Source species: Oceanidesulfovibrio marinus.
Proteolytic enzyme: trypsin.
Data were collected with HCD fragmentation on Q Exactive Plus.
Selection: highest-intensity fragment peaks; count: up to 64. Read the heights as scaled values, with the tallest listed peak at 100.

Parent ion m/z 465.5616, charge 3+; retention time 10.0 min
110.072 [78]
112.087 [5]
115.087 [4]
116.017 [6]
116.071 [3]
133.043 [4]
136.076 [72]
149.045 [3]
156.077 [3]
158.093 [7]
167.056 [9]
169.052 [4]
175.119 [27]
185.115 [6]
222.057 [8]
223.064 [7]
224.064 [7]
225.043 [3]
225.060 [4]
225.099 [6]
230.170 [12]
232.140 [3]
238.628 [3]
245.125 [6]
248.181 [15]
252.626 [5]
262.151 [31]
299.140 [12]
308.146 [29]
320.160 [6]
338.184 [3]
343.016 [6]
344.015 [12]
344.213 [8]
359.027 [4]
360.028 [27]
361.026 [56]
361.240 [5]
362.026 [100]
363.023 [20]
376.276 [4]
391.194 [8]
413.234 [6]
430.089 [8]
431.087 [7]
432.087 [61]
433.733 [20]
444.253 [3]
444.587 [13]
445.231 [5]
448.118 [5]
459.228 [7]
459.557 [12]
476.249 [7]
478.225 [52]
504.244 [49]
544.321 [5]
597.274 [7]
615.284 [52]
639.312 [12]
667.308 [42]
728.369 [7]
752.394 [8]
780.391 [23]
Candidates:
#1 (+229.16)-NC(+57.02)YLHSESR - 99%
Mods: a TMT 6/10/11-plex tag on the N-terminus and carbamidomethylation on C2
Theoretical neutral mass: 1393.6611 Da
Precursor error: +1.3 ppm
Bonds covered: 8 of 8
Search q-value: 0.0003
Precursor neutral mass: 1393.663 Da
Annotated peaks:
imm(H): 110.072
imm(R-NH3): 112.087
imm(C(cam)): 133.043
imm(Y): 136.076
y1-NH3: 158.093
y1: 175.119
internal HS: 225.099
tag ion: 230.170
y2-NH3: 245.125
y2: 262.151
y5-H2O^2+: 299.140
y5^2+: 308.146
internal LHS: 338.184
b1: 344.213
y3: 391.194
b5^2+: 459.228
p-H2O^3+: 459.557
a2: 476.249
y4: 478.225
b2: 504.244
y5-H2O: 597.274
y5: 615.284
a3: 639.312
b3: 667.308
y6: 728.369
a4: 752.394
b4: 780.391